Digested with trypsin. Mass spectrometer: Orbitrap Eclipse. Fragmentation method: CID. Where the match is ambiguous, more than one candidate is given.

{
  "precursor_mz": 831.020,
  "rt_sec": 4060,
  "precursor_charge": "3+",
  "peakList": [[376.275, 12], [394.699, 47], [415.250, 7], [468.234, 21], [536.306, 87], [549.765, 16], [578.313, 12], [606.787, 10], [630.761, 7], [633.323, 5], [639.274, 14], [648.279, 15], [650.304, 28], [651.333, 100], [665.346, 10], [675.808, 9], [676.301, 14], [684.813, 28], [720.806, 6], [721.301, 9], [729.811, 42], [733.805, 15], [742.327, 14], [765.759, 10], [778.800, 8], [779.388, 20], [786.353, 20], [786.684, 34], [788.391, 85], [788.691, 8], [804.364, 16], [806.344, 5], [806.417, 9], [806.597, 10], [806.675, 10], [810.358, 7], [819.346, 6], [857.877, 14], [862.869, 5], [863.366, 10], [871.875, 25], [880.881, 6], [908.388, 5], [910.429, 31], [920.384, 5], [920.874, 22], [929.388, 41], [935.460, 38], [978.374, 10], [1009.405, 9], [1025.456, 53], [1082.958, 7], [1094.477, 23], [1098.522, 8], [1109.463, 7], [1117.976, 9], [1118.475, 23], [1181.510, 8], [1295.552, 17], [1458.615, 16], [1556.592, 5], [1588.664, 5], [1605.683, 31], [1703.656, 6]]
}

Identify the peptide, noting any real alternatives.
(+229.16)-GQYSNMDS(+79.97)SNYFHDC(+57.02)K(+229.16) 0.85 / (+229.16)-GQYSNMDSS(+79.97)NYFHDC(+57.02)K(+229.16) 0.15

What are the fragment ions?
376.28 y1; 536.31 y2; 651.33 y3; 788.39 y4; 394.70 y4(2+); 935.46 y5; 468.23 y5(2+); 1098.52 y6; 549.77 y6(2+); 606.79 y7(2+); 650.30 y8(2+); 733.81 y9(2+); 415.25 b2; 578.31 b3; 665.35 b4; 779.39 b5; 910.43 b6; 1025.46 b7; 1556.59 b11; 1703.66 b12; 978.37 b14(2+); 633.32 y3-18; 684.81 y9-98(2+); 742.33 y10-98(2+); 908.39 y13-98(2+); 1094.48 b8-98; 1181.51 b9-98; 1295.55 b10-98; 1458.62 b11-98; 1605.68 b12-98; 871.88 b13-98(2+); 929.39 b14-98(2+); 1009.41 b15-98(2+)